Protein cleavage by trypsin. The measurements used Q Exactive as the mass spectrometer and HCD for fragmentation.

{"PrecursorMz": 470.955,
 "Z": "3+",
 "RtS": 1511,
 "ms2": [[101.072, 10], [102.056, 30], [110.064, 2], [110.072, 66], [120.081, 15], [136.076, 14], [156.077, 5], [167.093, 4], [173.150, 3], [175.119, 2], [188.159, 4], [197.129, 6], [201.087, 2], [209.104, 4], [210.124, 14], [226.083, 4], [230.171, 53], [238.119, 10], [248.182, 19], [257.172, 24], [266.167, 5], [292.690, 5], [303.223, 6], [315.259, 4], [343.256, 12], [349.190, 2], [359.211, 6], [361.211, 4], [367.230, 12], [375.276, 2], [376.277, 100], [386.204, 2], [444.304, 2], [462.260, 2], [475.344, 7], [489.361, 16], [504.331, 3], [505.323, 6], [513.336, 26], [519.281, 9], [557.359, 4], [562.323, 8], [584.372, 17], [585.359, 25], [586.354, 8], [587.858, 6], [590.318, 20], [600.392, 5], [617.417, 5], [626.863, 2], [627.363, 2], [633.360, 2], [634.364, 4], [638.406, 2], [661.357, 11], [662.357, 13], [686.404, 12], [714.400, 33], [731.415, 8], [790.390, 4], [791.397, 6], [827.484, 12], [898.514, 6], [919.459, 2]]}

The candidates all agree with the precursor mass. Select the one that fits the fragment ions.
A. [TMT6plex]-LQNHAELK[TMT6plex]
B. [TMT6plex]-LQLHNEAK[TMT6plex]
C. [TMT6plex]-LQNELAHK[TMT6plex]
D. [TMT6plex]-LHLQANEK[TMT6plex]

C

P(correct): 99%
Peak assignments: 101.072 -> Imm-Q, 102.056 -> Imm-E, 110.072 -> Imm-H, 209.104 -> int. AH, 230.171 -> cleaved tag, 257.172 -> y2^2+, 292.690 -> y3^2+, 315.259 -> a1, 343.256 -> b1, 376.277 -> y1, 462.260 -> y6-NH3^2+, 513.336 -> y2, 557.359 -> a3, 584.372 -> y3, 585.359 -> b3, 686.404 -> a4, 714.400 -> b4, 827.484 -> b5, 898.514 -> b6